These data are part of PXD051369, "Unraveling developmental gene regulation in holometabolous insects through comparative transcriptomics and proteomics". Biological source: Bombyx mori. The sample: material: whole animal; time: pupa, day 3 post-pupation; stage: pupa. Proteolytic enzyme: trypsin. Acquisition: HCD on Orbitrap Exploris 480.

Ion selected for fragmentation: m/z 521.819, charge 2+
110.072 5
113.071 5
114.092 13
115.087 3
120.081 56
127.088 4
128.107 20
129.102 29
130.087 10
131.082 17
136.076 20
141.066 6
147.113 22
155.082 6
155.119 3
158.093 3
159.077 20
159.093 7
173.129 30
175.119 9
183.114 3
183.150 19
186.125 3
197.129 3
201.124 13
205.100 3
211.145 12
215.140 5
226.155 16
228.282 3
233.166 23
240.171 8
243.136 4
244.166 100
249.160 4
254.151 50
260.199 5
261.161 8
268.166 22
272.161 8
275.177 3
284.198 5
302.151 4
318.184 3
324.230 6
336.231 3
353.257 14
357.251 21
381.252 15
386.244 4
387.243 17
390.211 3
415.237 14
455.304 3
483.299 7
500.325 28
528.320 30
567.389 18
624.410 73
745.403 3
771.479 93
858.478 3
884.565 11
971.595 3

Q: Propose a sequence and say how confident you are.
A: ASIFGPILPK
Confidence: 99%
Close rivals: none close

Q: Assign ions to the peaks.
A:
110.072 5 unassigned
113.071 5 unassigned
114.092 13 unassigned
115.087 3 unassigned
120.081 56 immonium F
127.088 4 internal-GP-CO
128.107 20 unassigned
129.102 29 y1-H2O
130.087 10 y1-NH3
131.082 17 a2
136.076 20 unassigned
141.066 6 b2-H2O
147.113 22 y1
155.082 6 internal-GP
155.119 3 unassigned
158.093 3 unassigned
159.077 20 b2
159.093 7 unassigned
173.129 30 internal-SI-CO
175.119 9 unassigned
183.114 3 internal-SI-H2O
183.150 19 internal-PI-CO
186.125 3 unassigned
197.129 3 unassigned
201.124 13 internal-SI
205.100 3 internal-FG
211.145 12 internal-PI
215.140 5 unassigned
226.155 16 y2-H2O
228.282 3 unassigned
233.166 23 internal-IF-CO
240.171 8 unassigned
243.136 4 unassigned
244.166 100 y2
249.160 4 unassigned
254.151 50 b3-H2O
260.199 5 unassigned
261.161 8 internal-IF
268.166 22 internal-GPI
272.161 8 b3
275.177 3 unassigned
284.198 5 y5^2
302.151 4 internal-FGP
318.184 3 internal-IFG
324.230 6 internal-PIL
336.231 3 unassigned
353.257 14 unassigned
357.251 21 y3
381.252 15 internal-GPIL
386.244 4 y7^2
387.243 17 unassigned
390.211 3 unassigned
415.237 14 internal-IFGP
455.304 3 unassigned
483.299 7 unassigned
500.325 28 unassigned
528.320 30 unassigned
567.389 18 y5
624.410 73 y6
745.403 3 unassigned
771.479 93 y7
858.478 3 unassigned
884.565 11 y8
971.595 3 y9

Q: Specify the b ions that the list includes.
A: b2 and b3.

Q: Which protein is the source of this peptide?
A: Succinate dehydrogenase [ubiquinone] cytochrome b small subunit (A0A8R2AKP4), residues 130 to 139.

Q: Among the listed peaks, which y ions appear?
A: y1, y2, y3, y5, y6, y7, y8 and y9.

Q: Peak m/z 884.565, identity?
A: The ion y8 gives the peak at m/z 884.565; it corresponds to the last 8 residues (IFGPILPK), charge 1+.